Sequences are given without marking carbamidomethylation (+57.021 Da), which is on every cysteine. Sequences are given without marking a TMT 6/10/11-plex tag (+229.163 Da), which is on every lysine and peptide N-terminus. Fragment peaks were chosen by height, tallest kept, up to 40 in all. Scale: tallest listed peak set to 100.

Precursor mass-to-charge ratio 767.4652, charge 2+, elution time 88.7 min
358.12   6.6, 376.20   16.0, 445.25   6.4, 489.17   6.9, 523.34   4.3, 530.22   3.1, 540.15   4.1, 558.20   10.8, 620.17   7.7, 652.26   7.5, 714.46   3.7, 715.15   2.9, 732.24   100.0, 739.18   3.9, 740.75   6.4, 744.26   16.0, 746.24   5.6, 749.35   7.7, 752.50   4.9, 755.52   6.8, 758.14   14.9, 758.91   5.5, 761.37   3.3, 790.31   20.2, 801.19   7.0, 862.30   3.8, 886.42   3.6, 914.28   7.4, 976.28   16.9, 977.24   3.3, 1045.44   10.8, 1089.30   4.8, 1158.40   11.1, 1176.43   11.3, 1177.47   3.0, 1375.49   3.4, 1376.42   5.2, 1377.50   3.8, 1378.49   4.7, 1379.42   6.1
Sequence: QSLWGLMIK 0.99
Mods: only the fixed ones
Chemical formula: C66[13C]8H122N14[15N]2O16S
Monoisotopic mass: 1532.9155 Da
Precursor mass error: +0.3 ppm
Share of listed intensity explained: 49%
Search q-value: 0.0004
Protein: Translation initiation factor eIF2B subunit epsilon (Eif2b5, Q8CHW4)
Measured neutral mass: 1532.916 Da
Order taken from the database: none
Marked peaks: 376.20 = y1; 489.17 = y2; 620.17 = y3; 790.31 = y5; 976.28 = y6; 1089.30 = y7; 1176.43 = y8; 445.25 = b2; 558.20 = b3; 744.26 = b4; 801.19 = b5; 914.28 = b6; 1045.44 = b7; 1158.40 = b8; 540.15 = b3-H2O; 530.22 = a3; 886.42 = a6; 758.14 = prec-H2O 2+; 977.24 = y6 isotope; 1177.47 = y8 isotope

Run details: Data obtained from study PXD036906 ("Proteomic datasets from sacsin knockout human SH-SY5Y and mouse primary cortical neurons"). The analysed material came from Mus musculus. Digestion was done with trypsin. These are CID spectra. Fragment m/z values are accurate only to about 0.5.